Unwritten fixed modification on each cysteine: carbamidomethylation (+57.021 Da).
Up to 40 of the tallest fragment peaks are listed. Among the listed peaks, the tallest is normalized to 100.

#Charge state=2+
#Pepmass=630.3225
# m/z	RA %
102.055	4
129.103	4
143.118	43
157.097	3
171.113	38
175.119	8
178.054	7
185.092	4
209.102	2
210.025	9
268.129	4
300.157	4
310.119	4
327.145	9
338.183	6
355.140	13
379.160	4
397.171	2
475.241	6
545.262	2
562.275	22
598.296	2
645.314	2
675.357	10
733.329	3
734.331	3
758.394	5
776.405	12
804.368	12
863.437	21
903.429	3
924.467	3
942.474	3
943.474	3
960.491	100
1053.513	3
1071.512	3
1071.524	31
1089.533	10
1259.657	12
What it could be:
1) AVEPSTLSHYR, probability 0.99
Modifications: none
Molecular formula: C55H86N16O18
Precursor error: -0.1 ppm
Explained intensity: 76%
Backbone bonds with an ion: 9 of 10
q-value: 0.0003
Specificity: one end was not made by the enzyme
Order not fixed by the main ion series: A1-V2
Fragment annotation: y1 +R = 175.119, y2 +Y = 338.183, y3 +H = 475.241, y4 +S = 562.275, y5 +L = 675.357, y6 +T = 776.405, y7 +S = 863.437, y8 +P = 960.491, y9 +E = 1089.533, b2 +AV = 171.113, b3 +E = 300.157, y6-H2O = 758.394, y8-H2O = 942.474, y9-H2O = 1071.524, a2 = 143.118, internal-PS-CO = 157.097, internal-PS = 185.092, immonium E = 102.055, y8-H2O 13C = 943.474

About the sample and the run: The origin of the sample is Verticillium dahliae JR2. The study tests whether the clock proteins Frq and Frh of the plant pathogenic fungus Verticillium dahliae form a complex, and whether this depends on arginine 806 of Frh. GFP pull-downs from strains expressing Frh-GFP or Frh(R806H)-GFP were compared with a wild-type control carrying free GFP, in three biological replicates. Experimental condition: strain: JR2; material: mycelium; medium: simulated xylem medium; time: 2 days; extract: GFP pull-down eluate. The peptides result from digestion with trypsin. The data come from Q Exactive HF. Peaks come from MaxQuant's processed lists, in which most multiply charged fragments are given as 1+.